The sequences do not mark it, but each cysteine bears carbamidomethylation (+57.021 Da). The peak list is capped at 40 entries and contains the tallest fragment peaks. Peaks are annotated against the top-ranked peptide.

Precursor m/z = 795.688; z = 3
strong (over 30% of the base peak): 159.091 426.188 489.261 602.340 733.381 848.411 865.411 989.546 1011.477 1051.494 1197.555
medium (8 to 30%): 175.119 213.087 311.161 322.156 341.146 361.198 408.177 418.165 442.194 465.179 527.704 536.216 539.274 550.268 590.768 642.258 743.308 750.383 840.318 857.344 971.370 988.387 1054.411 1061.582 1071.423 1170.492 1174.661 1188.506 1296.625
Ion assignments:
y1+ +R	175.119
y2+ +W	361.198
y3+ +Q	489.261
y4+ +L	602.340
y5+ +M	733.381
y6+ +D	848.411
y7+ +Y	1011.477
y8+ +W	1197.555
y9+ +V	1296.625
b4+	442.194
b6+ +WD	743.308
b7+ +N	857.344
b8+ +M	988.387
b10+ +TV	1188.506
y8-NH3++	590.768
b7-NH3+	840.318
b8-NH3+	971.370
b9-H2O+	1071.423
b10-H2O+	1170.492
int PNE	341.146
int WYD	465.179
int TVWY	550.268
int PNEWD	642.258
imm W	159.091
Suggested sequence: TPNEWDNMTVWYDMLQWR
Assignment confidence: secure, 99%
Formula: C108H149N27O31S2
Measured neutral mass: 2384.042 Da

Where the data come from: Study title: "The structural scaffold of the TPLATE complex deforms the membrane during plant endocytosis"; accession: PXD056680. The sample comes from Arabidopsis thaliana. The digest was prepared with trypsin.